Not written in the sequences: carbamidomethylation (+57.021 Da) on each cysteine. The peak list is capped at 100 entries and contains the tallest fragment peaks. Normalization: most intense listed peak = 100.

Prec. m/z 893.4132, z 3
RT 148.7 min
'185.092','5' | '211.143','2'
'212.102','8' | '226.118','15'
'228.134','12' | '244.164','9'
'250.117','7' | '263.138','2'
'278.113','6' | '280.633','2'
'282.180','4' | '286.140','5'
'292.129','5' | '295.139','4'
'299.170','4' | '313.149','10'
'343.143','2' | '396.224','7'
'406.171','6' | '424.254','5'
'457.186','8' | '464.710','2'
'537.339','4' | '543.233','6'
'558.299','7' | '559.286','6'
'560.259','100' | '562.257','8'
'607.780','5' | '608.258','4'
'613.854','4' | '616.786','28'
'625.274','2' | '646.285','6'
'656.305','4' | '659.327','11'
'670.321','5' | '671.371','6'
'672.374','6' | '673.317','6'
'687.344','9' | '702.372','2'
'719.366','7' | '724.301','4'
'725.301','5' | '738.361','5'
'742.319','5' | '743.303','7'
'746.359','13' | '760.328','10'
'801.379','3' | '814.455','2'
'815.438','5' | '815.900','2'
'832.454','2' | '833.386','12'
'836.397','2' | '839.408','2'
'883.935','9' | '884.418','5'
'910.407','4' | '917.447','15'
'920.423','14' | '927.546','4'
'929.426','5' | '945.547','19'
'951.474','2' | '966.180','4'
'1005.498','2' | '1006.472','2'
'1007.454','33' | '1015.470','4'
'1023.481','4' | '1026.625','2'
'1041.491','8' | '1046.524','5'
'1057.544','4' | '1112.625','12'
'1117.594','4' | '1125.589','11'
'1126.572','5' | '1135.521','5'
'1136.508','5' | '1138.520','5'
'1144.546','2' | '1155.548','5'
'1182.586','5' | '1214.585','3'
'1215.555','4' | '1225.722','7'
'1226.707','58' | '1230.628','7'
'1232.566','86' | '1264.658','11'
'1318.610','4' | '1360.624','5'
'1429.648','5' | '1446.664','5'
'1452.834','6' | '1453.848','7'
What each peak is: y4 at 560.26, y4^2+ at 280.63, y5 +V at 659.33, y6 +S at 746.36, y7 +S at 833.39, y8 +S at 920.42, y9 +S at 1007.45, y10 +Q at 1135.52, y11 +P at 1232.57, y11^2+ at 616.79, y12 +Q at 1360.62, b6 at 646.29, b7 +N at 760.33, b10 +PAI at 1041.49, b11 +N at 1155.55, b12 +Y at 1318.61, b13 +Q at 1446.66, y4-NH3 at 543.23, y11-H2O^2+ at 607.78, b2-H2O at 185.09, b3-H2O at 286.14, b7-H2O at 742.32, b7-NH3 at 743.30, b9-H2O at 910.41, b10-H2O at 1023.48, b11-NH3 at 1138.52, b13-NH3 at 1429.65, int PN at 212.10, int QP at 226.12, int IN at 228.13, int NY-CO at 250.12, int NY at 278.11, int PAI at 282.18, int YQ at 292.13, int TPN-H2O at 295.14, int AIN at 299.17, int TPN at 313.15, int PNM at 343.14, int NPAI at 396.22, int NYQ at 406.17, int PNMN at 457.19, int PAINY at 559.29, int PNMNPA at 625.27, int PAINYQ at 687.34
Candidate: TTTPNMNPAINYQPQSSSSVPCQR
Certainty: near certain, 99%
Formula: C110H176N34O40S2 | Error: -1.7 ppm | Share of listed intensity explained: 60% | Bonds covered: 13 of 23 | Protein's organism: Homo sapiens | Order taken from the database: T1-M6, P8-I10, P21-R24

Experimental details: Organism of origin: Homo sapiens. The sample: strain: K562; treatment: none (nuclear proteome); extract: nuclear extract, FASP digest; method: label-free, SAX fractionation; fraction: SAX pH 11. Digestion was done with trypsin. Fragmentation = HCD.